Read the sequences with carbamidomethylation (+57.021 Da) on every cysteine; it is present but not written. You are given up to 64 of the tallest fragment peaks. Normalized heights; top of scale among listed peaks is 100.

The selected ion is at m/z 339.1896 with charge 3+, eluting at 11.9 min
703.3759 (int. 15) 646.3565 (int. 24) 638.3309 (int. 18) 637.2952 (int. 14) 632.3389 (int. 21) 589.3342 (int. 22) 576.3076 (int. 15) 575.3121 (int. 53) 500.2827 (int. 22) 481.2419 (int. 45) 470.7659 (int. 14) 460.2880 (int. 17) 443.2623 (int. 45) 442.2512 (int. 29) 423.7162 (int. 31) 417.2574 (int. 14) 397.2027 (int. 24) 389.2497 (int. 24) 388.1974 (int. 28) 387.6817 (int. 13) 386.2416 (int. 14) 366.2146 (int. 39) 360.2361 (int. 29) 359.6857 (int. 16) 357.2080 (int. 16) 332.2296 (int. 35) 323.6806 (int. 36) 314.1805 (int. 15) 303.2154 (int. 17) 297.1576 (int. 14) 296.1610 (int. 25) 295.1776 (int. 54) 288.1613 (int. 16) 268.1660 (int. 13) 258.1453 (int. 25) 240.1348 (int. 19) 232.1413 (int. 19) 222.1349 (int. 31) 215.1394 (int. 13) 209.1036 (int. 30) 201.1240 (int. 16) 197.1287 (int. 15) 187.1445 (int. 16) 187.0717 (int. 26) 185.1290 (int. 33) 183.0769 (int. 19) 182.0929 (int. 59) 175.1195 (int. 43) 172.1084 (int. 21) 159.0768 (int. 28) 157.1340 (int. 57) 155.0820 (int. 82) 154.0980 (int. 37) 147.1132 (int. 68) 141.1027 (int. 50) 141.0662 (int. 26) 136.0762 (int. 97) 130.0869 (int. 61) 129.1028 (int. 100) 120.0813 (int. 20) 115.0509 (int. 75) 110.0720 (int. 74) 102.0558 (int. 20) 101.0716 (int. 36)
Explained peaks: 101.0716 = a2+, 129.1028 = y1-H2O+, 130.0869 = y1-NH3+, 147.1132 = y1+, 172.1084 = a3+, 182.0929 = b3-H2O+, 222.1349 = y4-NH3++, 258.1453 = y2-NH3+, 288.1613 = y5++, 295.1776 = b4-H2O+, 314.1805 = int(GKQ), 323.6806 = y6++, 386.2416 = y3-NH3+, 443.2623 = y4-NH3+, 460.2880 = y4+, 575.3121 = y5+, 646.3565 = y6+, 703.3759 = y7+
Suggested sequence: AGALGADGKQK, 99%
Monoisotopic mass: 1014.5458 Da; Precursor mass error: +1.1 ppm; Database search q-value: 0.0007; Protein: Hephaestin (HEPH, Q9BQS7); Residues: 562-572

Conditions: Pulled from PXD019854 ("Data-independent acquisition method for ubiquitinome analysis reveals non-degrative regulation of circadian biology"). The origin of the sample is Homo sapiens. The study develops a data-independent acquisition workflow for antibody-enriched diGly (ubiquitin remnant) peptides and applies it to TNF signaling and the circadian ubiquitinome in human cell lines. Conditions of this sample: strain: U2OS; material: cells; treatment: MG132 (proteasome inhibitor); dose: 10 µM; time: 4 h; medium: DMEM with 10% fetal bovine serum; extract: diGly (K-ε-GG) antibody enrichment; fraction: pool P2. Enzyme: trypsin. Spectra from Q Exactive, fragmentation method HCD.